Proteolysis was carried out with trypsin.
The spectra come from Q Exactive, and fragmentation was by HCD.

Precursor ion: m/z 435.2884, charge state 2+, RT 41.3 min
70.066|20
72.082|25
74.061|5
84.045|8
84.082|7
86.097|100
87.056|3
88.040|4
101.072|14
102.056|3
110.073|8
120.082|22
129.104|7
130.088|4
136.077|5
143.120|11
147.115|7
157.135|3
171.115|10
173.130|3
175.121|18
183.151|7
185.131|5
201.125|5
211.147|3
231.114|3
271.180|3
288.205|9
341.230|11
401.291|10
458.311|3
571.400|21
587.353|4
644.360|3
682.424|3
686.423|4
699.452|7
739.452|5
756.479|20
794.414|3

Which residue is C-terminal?
It is arginine (R).

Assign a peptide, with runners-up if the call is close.
LGQGLLLR, secure

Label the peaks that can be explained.
84.045,immonium Q-NH3
86.097,immonium L/I
101.072,immonium Q
143.120,a2
171.115,b2
175.121,y1
271.180,a3
288.205,y2
401.291,y3
571.400,y5
682.424,y6-NH3
699.452,y6
739.452,y7-NH3
756.479,y7

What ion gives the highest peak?
The identity of the m/z 86.097 peak is immonium L/I: the immonium ion of leucine or isoleucine.

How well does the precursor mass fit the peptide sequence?
Calculation gives m/z 435.2820, hence an error of +14.7 ppm.